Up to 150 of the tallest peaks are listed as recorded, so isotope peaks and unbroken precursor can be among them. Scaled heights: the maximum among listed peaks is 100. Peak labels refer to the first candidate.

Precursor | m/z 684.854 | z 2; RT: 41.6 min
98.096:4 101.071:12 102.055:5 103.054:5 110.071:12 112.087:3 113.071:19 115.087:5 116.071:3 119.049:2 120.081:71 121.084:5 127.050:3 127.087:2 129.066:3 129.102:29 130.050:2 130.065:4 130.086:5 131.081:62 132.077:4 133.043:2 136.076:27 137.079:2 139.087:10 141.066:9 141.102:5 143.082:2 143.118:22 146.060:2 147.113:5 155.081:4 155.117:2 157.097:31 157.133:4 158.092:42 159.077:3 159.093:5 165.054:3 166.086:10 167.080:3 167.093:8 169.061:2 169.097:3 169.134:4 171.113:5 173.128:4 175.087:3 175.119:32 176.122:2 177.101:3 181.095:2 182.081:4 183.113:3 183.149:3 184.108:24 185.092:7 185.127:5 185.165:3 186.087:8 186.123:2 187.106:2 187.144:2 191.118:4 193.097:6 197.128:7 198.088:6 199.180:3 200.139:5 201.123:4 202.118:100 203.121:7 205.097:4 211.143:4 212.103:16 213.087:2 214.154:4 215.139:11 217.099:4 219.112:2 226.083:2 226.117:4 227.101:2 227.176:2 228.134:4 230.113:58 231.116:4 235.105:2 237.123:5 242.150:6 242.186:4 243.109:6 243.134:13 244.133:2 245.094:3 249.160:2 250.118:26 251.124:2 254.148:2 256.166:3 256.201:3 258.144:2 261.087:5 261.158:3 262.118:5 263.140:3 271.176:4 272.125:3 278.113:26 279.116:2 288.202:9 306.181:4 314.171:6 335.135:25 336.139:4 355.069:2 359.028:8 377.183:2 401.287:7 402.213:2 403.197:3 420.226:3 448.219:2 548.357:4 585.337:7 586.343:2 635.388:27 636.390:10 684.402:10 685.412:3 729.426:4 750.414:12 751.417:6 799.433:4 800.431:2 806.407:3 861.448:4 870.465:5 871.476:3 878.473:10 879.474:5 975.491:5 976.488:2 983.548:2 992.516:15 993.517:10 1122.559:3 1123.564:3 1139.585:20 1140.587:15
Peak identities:
175.119 y(1) +R
288.202 y(2) +L
401.287 y(3) +L
548.357 y(4) +F
635.388 y(5) +S
750.414 y(6) +D
878.473 y(7) +Q
992.516 y(8) +N
1139.585 y(9) +F
159.077 b(1) +[Carbamidomethyl]-T
230.113 b(2) +A
377.183 b(3) +F
158.092 y(1)-NH3
271.176 y(2)-NH3
861.448 y(7)-NH3
975.491 y(8)-NH3
1122.559 y(9)-NH3
212.103 b(2)-H2O
131.081 a(1)
202.118 a(2)
191.118 internal AF-CO
199.180 internal LL-CO
219.112 internal AF
227.176 internal LL
243.109 internal NQ
261.158 internal FL
262.118 internal FN
101.071 immonium Q
112.087 immonium R-NH3
120.081 immonium F
121.084 immonium F iso1
176.122 y(1) iso1
203.121 a(2) iso1
231.116 b(2) iso1
636.390 y(5) iso1
751.417 y(6) iso1
879.474 y(7) iso1
976.488 y(8)-NH3 iso1
993.517 y(8) iso1
1123.564 y(9)-NH3 iso1
1140.587 y(9) iso1
Proposed peptide: [Carbamidomethyl]-TAFNQDSFLLR, highly likely
Mods: carbamidomethylation on the N-terminus; Chemical formula: C61H93N17O19; Theoretical neutral mass: 1367.6834 Da; Bond coverage: 10 of 10; Measured neutral mass: 1367.693 Da

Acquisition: Experimental condition: genotype: wild type. Proteins were proteolysed with trypsin. How were the ions fragmented? By HCD.